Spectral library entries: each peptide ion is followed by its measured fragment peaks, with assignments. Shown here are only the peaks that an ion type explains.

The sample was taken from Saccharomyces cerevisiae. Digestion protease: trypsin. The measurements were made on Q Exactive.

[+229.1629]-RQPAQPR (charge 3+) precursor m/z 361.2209
- 112.0871,3439 imm. R-NH3
- 157.1088,944 y1-H2O
- 158.0926,2646 y1-NH3
- 175.1192,10000 y1
- 193.6396,3916 b1++
- 230.1705,9549 cleaved tag
- 249.1558,1407 b2-NH3++
- 254.1613,1263 y2-H2O
- 255.1456,4391 y2-NH3
- 257.6694,2204 b2++
- 272.1721,5272 y2
- 284.6638,791 y5++
- 297.1562,1775 internal-QPA
- 341.7142,1856 b4++
- 383.2045,1206 y3-NH3
- 386.2725,3213 b1
- 400.2295,1775 y3
- 405.7422,2491 b5++
- 454.2424,858 y4-NH3
- 471.2676,3995 y4
- 497.3039,5961 b2-NH3
- 568.3206,7868 y5
- 665.3950,998 b4-NH3
- 696.3805,952 y6
Chance of being right: 99%

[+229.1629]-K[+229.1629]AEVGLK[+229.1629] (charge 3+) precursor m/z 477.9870
- 230.1711,10000 cleaved tag
- 376.2769,6696 y1
- 394.2588,2173 b3++
- 472.3033,1222 b5++
- 489.3612,1819 y2
- 546.3829,1775 y3
- 645.4514,944 y4
- 787.5116,626 b3
- 828.5063,502 y6-NH3
- 845.5328,882 y6
- 943.6027,436 b5
Chance of being right: 99%

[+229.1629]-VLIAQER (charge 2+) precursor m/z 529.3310
- 112.0872,1083 imm. R-NH3
- 158.0928,2383 y1-NH3
- 175.1194,8023 y1
- 199.1810,575 internal-LI-CO
- 200.1035,984 internal-AQ
- 227.1759,603 internal-LI
- 230.1708,10000 cleaved tag
- 287.1359,1069 y2-NH3
- 301.2445,2826 a1
- 304.1623,643 y2
- 329.2395,4452 b1
- 414.3289,606 a2
- 415.1946,593 y3-NH3
- 442.3237,7060 b2
- 486.2320,903 y4-NH3
- 503.2585,1378 y4
- 527.4127,623 a3
- 555.4080,6151 b3
- 616.3428,1579 y5
- 626.4453,4527 b4
- 729.4272,4607 y6
- 754.5043,1761 b5
- 883.5460,510 b6
Chance of being right: 99%

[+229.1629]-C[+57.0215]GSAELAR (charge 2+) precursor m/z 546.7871
- 112.0871,860 imm. R-NH3
- 133.0434,760 imm. C(cam)
- 157.1088,308 y1-H2O
- 158.0928,1513 y1-NH3
- 175.1193,6211 y1
- 229.1301,1018 y2-NH3
- 230.1707,10000 cleaved tag
- 246.1564,443 y2
- 342.2140,391 y3-NH3
- 359.2407,1383 y3
- 362.2069,589 a1
- 390.2015,628 b1
- 447.2230,406 b2
- 506.2603,334 a3
- 516.2440,278 b3-H2O
- 534.2546,1235 b3
- 537.7834,350 prec-H2O++
- 577.2974,437 a4
- 605.2930,2164 b4
- 703.3747,1322 y7
- 706.3400,1705 a5
- 734.3342,6109 b5
- 819.4266,628 a6
- 847.4186,2000 b6
- 918.4541,327 b7
Chance of being right: 99%

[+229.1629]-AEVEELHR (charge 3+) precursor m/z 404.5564
- 110.0715,5103 imm. H
- 112.0872,870 imm. R-NH3
- 156.5929,1013 y2++
- 158.0927,1696 y1-NH3
- 175.1193,6943 y1
- 213.1348,541 y3++
- 230.1707,4807 cleaved tag
- 251.1508,646 internal-LH
- 273.2130,1090 a1
- 295.1518,780 y2-NH3
- 301.2079,3274 b1
- 312.1784,2720 y2
- 402.2557,3030 a2
- 425.2628,2017 y3
- 430.2507,10000 b2
- 501.3240,1443 a3
- 529.3186,2898 b3
- 536.2953,815 y4-H2O
- 554.3057,1885 y4
- 630.3674,662 a4
- 658.3617,1862 b4
- 665.3356,554 y5-H2O
- 683.3479,1339 y5
- 787.4038,468 b5
Chance of being right: 99%